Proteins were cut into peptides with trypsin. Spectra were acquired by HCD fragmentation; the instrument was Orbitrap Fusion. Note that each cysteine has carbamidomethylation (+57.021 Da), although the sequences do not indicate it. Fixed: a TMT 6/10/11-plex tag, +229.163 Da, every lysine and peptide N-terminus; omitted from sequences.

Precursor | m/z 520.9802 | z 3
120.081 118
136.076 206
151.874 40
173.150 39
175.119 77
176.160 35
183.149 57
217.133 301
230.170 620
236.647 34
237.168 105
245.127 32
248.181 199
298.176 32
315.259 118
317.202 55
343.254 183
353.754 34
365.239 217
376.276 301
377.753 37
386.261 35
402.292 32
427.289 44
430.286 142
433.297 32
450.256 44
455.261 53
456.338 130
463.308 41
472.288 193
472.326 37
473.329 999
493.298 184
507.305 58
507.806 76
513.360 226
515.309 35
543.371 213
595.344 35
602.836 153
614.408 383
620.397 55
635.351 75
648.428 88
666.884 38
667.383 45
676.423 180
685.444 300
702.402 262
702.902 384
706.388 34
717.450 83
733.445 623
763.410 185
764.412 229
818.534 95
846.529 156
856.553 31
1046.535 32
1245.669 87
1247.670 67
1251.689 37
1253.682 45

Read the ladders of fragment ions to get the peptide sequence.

With m/z 520.9802 and charge 3+, the precursor has a neutral mass of 1559.919 Da.

y series, C-terminal end first, starting from the mass of water plus a proton (19.018):
y1 175.119: +156.101 = R
y(n) 472.288: +297.169 = residues not identified by this step
y(n) 635.351: +163.063 = Y
y(n) 706.388: +71.037 = A
y(n) 763.410: +57.022 = G
Interval from the last y ion to the full peptide (MH+): 797.52 = residues not identified by this step

The b ions, taken from the N-terminus, build up from a proton (1.007):
b1 317.202: +316.195 = S with the terminal +229.16
b2 430.286: +113.084 = L/I
b3 543.371: +113.085 = L/I
b4 614.408: +71.037 = A
b5 685.444: +71.036 = A

Given the precursor mass, the b ion at 685.444 and the y ion at 763.410 break bonds that are 113.08 apart: L/I

That gives SLLAALGAY[gap 297.169]R; these steps do not settle the rest. Each L may be isoleucine.

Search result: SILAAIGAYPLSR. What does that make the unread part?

PLS weighs 297.169, for the gap of 297.169.
The whole peptide comes to 1559.924 Da, against 1559.919 measured.

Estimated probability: 99%
Matched peaks:
| m/z | ion |
|---|---|
| 175.119 | y_1 |
| 472.288 | y_4 |
| 236.647 | y_4 2+ |
| 635.351 | y_5 |
| 706.388 | y_6 |
| 763.410 | y_7 |
| 317.202 | b_1 |
| 430.286 | b_2 |
| 543.371 | b_3 |
| 614.408 | b_4 |
| 685.444 | b_5 |
| 245.127 | y_2-NH3 |
| 455.261 | y_4-NH3 |
| 402.292 | a_2 |
| 515.309 | precursor-NH3 3+ |
| 298.176 | int. PLS |
| 136.076 | immonium Y |
| 230.170 | whole tag |